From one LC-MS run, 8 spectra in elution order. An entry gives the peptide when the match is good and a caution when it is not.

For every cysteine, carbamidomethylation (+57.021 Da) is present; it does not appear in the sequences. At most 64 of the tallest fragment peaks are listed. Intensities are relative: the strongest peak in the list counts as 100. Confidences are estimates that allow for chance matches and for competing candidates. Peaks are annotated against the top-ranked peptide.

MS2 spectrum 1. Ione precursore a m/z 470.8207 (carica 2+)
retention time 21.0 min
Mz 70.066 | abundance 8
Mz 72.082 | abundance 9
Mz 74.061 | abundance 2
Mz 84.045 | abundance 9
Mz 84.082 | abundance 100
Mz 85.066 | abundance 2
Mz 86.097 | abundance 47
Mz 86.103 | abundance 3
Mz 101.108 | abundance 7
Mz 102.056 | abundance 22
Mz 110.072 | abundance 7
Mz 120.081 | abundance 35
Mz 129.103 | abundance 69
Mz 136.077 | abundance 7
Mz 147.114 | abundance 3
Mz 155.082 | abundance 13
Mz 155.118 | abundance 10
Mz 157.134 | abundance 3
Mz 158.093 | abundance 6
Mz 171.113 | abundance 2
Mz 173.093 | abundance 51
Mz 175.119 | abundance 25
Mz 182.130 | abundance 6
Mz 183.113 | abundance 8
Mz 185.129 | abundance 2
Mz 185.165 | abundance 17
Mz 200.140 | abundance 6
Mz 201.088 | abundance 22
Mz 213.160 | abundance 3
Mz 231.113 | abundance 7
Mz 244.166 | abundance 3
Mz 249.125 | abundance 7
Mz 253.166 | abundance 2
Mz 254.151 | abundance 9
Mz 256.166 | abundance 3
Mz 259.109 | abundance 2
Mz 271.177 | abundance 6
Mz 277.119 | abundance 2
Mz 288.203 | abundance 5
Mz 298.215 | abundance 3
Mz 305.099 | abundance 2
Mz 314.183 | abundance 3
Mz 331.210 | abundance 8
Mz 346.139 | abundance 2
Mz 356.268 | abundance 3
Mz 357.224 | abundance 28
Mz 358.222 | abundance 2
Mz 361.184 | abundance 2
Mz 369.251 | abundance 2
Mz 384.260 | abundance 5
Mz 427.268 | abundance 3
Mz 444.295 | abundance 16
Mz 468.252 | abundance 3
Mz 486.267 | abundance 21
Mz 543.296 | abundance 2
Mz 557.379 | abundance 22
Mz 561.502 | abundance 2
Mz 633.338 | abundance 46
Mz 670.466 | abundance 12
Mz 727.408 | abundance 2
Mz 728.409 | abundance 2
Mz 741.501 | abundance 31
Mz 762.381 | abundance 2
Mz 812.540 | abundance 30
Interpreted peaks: imm. V 72.082, imm. K-NH3 84.082, imm. L/I 86.097, a1 101.108, y1-NH3 158.093, y1 175.119, b2-H2O 182.130, b2-NH3 183.113, b2 200.140, b3-H2O 253.166, b3-NH3 254.151, internal-AAI 256.166, b3 271.177, internal-AII 298.215, y3-NH3 314.183, y3 331.210, a4 356.268, internal-AAII 369.251, b4 384.260, y4-NH3 427.268, y4 444.295, y5 557.379, y6 670.466, y7 741.501, y8 812.540
Likeliest peptide: KAAIILGVR
Reliability: confident
PTMs: none; Chemical formula: C43H81N13O10; Error: +4.2 ppm; Explained intensity: 46%; Cleavages seen: 7 of 8; Protein's organism: Sordaria macrospora; Measured neutral mass: 939.627 Da

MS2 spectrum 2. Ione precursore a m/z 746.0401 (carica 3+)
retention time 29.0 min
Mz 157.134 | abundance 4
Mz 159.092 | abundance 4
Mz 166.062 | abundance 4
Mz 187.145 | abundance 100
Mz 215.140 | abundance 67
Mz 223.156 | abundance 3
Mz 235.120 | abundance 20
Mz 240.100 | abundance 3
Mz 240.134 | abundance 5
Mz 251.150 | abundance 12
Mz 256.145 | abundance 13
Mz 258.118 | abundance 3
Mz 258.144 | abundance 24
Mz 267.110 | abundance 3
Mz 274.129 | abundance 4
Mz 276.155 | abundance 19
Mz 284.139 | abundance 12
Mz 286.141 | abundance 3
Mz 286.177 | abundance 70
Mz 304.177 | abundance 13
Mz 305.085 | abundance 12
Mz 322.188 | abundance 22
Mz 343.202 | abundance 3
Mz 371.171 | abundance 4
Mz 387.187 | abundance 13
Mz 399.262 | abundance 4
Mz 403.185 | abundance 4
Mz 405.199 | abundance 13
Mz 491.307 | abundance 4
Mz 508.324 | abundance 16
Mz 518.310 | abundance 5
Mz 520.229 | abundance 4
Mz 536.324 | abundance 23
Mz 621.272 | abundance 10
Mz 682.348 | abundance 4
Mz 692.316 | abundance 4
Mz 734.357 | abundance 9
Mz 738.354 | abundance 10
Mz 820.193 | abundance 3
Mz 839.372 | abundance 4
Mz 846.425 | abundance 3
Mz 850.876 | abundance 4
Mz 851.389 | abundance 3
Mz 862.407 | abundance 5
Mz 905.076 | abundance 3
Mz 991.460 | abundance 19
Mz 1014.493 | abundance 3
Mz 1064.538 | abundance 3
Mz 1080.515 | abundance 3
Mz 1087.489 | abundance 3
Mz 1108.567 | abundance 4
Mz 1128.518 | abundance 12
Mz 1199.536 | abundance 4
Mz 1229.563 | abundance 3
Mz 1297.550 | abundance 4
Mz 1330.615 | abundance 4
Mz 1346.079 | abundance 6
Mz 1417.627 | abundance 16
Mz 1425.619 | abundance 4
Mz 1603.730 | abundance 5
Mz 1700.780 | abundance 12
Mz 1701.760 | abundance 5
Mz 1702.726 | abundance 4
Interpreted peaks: imm. W 159.092, a2 187.145, b2 215.140, internal-IH-CO 223.156, internal-HP 235.120, internal-IH 251.150, internal-PW-CO 256.145, y2-H2O 258.144, internal-HE 267.110, y2 276.155, internal-PW 284.139, b3 286.177, internal-AIH 322.188, internal-PWS 371.171, y3-H2O 387.187, b4 399.262, y3 405.199, a5 508.324, b5-H2O 518.310, y4 520.229, b5 536.324, y5 621.272, y6 734.357, y7 862.407, y8 991.460, b10 1108.567, y9 1128.518, y10 1229.563, y11 1330.615, y13 1603.730, y14 1700.780
Likeliest peptide: TLAIHPWSTTHEQLTDEEK
Reliability: confident
PTMs: none; Chemical formula: C98H150N26O34; Error: +7.9 ppm; Explained intensity: 77%; Cleavages seen: 15 of 18; Protein's organism: Sordaria macrospora; Measured neutral mass: 2235.098 Da

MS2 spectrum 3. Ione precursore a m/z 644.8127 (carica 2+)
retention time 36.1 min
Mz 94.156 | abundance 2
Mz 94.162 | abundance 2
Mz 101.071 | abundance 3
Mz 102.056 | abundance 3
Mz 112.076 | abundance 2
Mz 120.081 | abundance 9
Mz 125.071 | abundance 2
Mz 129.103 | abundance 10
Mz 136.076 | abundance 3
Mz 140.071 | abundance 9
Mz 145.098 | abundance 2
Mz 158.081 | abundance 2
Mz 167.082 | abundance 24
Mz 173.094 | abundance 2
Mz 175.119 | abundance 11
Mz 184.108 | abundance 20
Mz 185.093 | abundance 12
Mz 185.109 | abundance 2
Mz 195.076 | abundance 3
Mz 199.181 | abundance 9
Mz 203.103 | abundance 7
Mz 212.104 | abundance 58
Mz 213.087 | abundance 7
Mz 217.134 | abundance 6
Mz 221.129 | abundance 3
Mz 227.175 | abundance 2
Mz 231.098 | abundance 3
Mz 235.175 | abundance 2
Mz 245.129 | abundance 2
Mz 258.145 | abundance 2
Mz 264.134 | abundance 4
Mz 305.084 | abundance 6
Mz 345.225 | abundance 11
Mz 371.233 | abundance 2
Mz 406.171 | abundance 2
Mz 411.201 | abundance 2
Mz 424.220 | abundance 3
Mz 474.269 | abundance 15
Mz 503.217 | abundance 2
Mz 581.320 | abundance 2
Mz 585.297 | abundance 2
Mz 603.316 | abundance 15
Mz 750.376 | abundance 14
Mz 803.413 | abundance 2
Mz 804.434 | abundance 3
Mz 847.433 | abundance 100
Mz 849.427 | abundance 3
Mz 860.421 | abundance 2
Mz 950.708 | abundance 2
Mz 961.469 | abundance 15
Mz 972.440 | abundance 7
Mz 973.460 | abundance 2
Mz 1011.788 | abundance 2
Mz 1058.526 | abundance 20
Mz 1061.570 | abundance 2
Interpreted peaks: a1 102.056, imm. F 120.081, y1 175.119, internal-PN-CO 184.108, a2 203.103, internal-PN 212.104, b2-H2O 213.087, internal-PF-CO 217.134, b2 231.098, internal-PF 245.129, y3 345.225, y7(2+) 424.220, y4 474.269, internal-PFEE 503.217, y5-H2O 585.297, y5 603.316, y6 750.376, y7 847.433, y8 961.469, y9 1058.526
Likeliest peptide: ETPNPFEEGIR
Reliability: confident
PTMs: none; Chemical formula: C56H85N15O20; Error: +1.0 ppm; Explained intensity: 70%; Cleavages seen: 8 of 10; Protein's organism: Sordaria macrospora; Measured neutral mass: 1287.611 Da

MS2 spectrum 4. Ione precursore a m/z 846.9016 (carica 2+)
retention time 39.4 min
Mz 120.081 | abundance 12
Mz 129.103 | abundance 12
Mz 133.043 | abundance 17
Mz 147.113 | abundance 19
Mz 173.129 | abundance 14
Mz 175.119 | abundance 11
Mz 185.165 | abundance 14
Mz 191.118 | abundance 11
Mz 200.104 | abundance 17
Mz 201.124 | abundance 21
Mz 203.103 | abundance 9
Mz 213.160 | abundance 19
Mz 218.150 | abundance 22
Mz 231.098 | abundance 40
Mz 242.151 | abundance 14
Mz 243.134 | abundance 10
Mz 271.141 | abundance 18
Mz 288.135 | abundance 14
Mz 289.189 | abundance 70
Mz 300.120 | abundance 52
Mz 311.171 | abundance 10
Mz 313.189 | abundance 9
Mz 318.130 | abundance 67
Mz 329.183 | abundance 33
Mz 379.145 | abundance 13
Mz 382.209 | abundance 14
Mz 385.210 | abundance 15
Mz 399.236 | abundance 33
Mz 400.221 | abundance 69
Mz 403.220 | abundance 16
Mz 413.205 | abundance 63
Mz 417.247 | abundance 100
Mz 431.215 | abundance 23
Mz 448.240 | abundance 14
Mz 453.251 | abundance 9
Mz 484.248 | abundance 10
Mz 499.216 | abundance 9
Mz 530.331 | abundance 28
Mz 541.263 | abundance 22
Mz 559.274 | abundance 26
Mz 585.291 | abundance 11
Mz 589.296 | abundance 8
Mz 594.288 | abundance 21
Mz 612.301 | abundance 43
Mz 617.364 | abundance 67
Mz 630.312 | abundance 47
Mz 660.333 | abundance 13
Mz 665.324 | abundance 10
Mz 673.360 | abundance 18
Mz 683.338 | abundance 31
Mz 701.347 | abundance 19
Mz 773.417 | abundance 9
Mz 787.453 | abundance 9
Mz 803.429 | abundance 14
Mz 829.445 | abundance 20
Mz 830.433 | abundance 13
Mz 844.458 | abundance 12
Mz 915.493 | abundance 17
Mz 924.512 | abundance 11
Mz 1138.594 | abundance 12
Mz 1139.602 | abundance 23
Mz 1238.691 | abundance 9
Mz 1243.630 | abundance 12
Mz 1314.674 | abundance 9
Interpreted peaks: imm. F 120.081, y1-H2O 129.103, imm. C(cam) 133.043, y1 147.113, a2 191.118, y2-NH3 201.124, y2 218.150, b3 379.145, y12-NH3(2+) 585.291, y5 589.296, y6 660.333, y7 773.417, y8 844.458, y9 915.493, y13 1243.630, y14 1314.674
Likeliest peptide: AFCAGGDVAALAEQNAK
Reliability: probable
PTMs: only the fixed ones; Chemical formula: C71H113N21O25S; Error: -3.0 ppm; Explained intensity: 15%; Cleavages seen: 9 of 16; Protein's organism: Sordaria macrospora; Measured neutral mass: 1691.789 Da

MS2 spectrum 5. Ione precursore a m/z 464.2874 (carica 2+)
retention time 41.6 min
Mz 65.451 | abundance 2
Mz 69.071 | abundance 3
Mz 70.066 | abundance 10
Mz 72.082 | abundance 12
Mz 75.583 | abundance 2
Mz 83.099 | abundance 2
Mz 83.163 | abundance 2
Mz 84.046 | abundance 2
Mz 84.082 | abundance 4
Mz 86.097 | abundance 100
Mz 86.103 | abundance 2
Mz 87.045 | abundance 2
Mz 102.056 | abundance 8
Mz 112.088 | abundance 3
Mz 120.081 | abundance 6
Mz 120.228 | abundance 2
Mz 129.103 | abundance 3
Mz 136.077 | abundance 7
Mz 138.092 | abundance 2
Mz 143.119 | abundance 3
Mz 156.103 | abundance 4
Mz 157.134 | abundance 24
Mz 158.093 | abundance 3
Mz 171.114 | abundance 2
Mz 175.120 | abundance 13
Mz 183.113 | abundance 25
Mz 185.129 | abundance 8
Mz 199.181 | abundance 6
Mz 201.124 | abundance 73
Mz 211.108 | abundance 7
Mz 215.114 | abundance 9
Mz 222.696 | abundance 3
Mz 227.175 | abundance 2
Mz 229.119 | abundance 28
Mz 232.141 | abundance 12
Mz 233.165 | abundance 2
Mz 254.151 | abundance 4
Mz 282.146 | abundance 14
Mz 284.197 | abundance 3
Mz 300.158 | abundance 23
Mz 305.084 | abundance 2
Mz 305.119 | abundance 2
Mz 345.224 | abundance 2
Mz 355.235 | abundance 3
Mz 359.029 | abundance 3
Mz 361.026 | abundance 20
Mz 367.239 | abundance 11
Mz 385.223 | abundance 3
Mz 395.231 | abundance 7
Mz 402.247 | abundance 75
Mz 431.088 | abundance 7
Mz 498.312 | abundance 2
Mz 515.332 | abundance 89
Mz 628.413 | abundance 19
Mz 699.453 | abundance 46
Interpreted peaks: imm. V 72.082, imm. E-H2O 84.046, imm. L/I 86.097, a1 102.056, imm. R-NH3 112.088, internal-VA-CO 143.119, internal-AI-CO 157.134, y1-NH3 158.093, internal-VA 171.114, y1 175.120, internal-AI 185.129, internal-IL-CO 199.181, a2 201.124, b2-H2O 211.108, y2-NH3 215.114, internal-IL 227.175, b2 229.119, y2 232.141, b3-H2O 282.146, internal-VAI 284.197, b3 300.158, y3 345.224, internal-AILG 355.235, y4-NH3 385.223, b4-H2O 395.231, y4 402.247, y5-NH3 498.312, y5 515.332, y6 628.413, y7 699.453
Likeliest peptide: EVAILGIGR
Reliability: confident
PTMs: none; Chemical formula: C41H74N12O12; Error: +5.7 ppm; Explained intensity: 82%; Cleavages seen: 7 of 8; Protein's organism: Sordaria macrospora; Measured neutral mass: 926.560 Da

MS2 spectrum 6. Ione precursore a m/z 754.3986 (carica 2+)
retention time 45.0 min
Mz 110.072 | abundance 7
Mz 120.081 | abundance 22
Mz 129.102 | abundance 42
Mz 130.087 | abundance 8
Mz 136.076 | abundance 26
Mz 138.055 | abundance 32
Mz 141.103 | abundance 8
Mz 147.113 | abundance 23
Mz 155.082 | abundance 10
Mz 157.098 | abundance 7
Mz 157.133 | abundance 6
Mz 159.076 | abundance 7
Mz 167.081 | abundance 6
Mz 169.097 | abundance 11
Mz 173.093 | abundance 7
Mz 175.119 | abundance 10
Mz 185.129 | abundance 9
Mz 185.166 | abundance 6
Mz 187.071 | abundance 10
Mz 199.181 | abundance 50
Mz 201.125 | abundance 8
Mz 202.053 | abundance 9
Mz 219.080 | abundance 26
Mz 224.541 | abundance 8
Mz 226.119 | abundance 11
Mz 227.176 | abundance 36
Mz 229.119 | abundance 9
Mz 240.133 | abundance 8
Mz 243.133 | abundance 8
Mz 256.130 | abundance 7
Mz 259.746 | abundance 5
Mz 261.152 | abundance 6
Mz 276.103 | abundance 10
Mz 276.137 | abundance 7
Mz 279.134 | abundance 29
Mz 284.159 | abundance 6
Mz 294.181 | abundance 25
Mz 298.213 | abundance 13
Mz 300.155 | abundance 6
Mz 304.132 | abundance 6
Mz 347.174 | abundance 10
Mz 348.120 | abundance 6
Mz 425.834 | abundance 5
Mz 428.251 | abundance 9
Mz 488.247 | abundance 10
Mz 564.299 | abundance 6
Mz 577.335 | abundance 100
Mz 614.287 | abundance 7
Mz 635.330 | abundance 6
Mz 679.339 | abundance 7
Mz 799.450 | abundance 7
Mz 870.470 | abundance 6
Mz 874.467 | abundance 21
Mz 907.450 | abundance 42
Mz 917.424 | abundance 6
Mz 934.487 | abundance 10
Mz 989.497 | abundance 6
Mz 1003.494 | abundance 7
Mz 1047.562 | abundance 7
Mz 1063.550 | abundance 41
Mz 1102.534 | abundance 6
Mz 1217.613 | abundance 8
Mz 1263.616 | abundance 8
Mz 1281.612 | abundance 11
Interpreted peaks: imm. F 120.081, y1-H2O 129.102, y1-NH3 130.087, y1 147.113, internal-GV 157.098, internal-IA-CO 157.133, internal-IA 185.129, a2 199.181, internal-AM[+15.9949] 219.080, b2 227.176, internal-AM[+15.9949]G 276.103, internal-PSV 284.159, y2 294.181, b3 298.213, internal-M[+15.9949]GV 304.132, y5 577.335, y8 907.450, y9-NH3 989.497, y10 1063.550, y12-CH4SO 1217.613, y12-H2O 1263.616, y12 1281.612
Likeliest peptide: LIAM[+15.9949]GVSQDPSVFK
Reliability: confident
PTMs: oxidation on M4; Chemical formula: C67H110N16O21S; Error: +4.9 ppm; Explained intensity: 56%; Cleavages seen: 7 of 13; Protein's organism: Sordaria macrospora; Measured neutral mass: 1506.783 Da

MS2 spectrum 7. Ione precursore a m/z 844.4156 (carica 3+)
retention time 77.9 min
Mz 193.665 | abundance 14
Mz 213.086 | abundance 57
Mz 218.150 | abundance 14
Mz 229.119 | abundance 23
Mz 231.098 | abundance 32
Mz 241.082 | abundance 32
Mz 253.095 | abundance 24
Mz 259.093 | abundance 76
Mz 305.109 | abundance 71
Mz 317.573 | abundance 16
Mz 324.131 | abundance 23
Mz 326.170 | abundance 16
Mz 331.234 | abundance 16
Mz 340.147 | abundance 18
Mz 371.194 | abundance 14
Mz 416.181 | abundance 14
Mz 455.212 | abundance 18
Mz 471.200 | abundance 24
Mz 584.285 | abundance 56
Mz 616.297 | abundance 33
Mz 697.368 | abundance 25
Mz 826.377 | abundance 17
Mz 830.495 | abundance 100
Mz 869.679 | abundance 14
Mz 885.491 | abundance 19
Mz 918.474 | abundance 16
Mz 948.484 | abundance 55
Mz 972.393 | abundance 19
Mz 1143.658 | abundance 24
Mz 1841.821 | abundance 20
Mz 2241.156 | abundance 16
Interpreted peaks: b2 253.095, b3 324.131, internal-PDL 326.170, internal-PDLE 455.212, b4 471.200, b5 584.285, b6 697.368, y8 948.484
Likeliest peptide: DHAFIIGCTNPDLEPLAELM[+15.9949]MK
Reliability: possible
Other contenders: DHAFIIGCTNPDLEPLAELMM[+15.9949]K (possible)
Protein's organism: Sordaria macrospora; Measured neutral mass: 2530.225 Da

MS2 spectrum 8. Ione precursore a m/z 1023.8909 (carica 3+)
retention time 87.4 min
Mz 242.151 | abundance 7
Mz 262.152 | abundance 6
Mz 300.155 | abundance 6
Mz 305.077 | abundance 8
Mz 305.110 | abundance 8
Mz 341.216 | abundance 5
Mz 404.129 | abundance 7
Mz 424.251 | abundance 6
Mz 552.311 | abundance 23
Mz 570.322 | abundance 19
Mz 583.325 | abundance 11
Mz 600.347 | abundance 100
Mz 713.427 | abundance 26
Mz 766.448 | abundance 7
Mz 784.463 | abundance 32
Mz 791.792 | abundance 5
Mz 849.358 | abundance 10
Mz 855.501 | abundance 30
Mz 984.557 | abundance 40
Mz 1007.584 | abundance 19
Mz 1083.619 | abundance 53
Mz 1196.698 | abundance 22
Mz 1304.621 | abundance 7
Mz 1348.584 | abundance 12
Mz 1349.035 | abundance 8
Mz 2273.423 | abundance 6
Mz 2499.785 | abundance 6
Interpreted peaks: b2 242.151, y2 262.152, internal-VEA 300.155, internal-VIQ 341.216, b5-H2O 552.311, b5 570.322, y6-NH3 583.325, y6 600.347, y7 713.427, y8-H2O 766.448, y8 784.463, y9 855.501, y10 984.557, b9-H2O 1007.584, y11 1083.619, y12 1196.698
Likeliest peptide: QIQTVIQTIGQFCENLIVEAAIPGAISR
Reliability: probable
PTMs: only the fixed ones; Chemical formula: C135H225N37O42S; Error: +5.9 ppm; Explained intensity: 83%; Cleavages seen: 10 of 27; Protein's organism: Sordaria macrospora; Measured neutral mass: 3068.651 Da

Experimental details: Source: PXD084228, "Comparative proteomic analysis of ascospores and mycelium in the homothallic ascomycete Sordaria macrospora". Sampled organism(s): Sordaria macrospora. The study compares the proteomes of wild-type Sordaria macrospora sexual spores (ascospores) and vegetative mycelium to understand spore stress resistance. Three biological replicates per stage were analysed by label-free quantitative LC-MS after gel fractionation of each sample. Mycelium (liquid SWG, 4 days) or ascospores (solid SWG, 9-12 days) ground in liquid nitrogen, lysed; 12% SDS-PAGE lanes cut into 6 slices, in-gel digestion, C18 STAGE tips; nanoLC C18 on Q Exactive HF, data-dependent top-10 HCD. Sample conditions: genotype: wild type; medium: SWG medium. Cleavage enzyme: trypsin. For these measurements the instrument was Q Exactive HF and fragmentation was done by HCD.